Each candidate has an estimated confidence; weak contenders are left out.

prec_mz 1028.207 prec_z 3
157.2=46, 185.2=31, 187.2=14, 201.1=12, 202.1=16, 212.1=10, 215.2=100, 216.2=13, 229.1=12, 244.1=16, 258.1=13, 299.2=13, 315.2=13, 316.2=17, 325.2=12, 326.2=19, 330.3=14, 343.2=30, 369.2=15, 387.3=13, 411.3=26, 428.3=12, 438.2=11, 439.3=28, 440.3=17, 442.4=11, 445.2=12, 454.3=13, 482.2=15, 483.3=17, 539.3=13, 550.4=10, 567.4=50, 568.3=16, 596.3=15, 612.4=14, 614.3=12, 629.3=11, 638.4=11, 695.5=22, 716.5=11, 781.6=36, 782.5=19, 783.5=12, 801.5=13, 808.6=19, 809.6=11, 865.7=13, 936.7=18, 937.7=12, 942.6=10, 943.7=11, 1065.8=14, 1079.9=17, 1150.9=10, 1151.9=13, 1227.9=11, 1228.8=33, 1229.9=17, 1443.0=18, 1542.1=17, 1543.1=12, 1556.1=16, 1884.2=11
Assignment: AISNNEADAVTLDGGLVYEAGLKPNNLKPV [0.90]
Modifications: none; Elemental formula: C135H220N36O46; Matched intensity: 37%; Bond coverage: 10 of 29; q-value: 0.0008; Neutral mass: 3081.599 Da
Fragment annotation: {"215.2": "y2+", "343.2": "y3+", "781.6": "y7+", "1079.9": "y10+", "1150.9": "y11+", "1443.0": "y13+", "1542.1": "y14+", "1884.2": "y18+", "942.6": "y18++", "1227.9": "y24++", "185.2": "b2+", "629.3": "b6+", "1151.9": "b23++", "483.3": "b5-NH3+", "612.4": "b6-NH3+", "157.2": "a2+", "782.5": "y7+ isotope", "1543.1": "y14+ isotope"}

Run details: Digest: trypsin. Method used for fragmentation: HCD. Fragment m/z values are accurate only to about 0.5.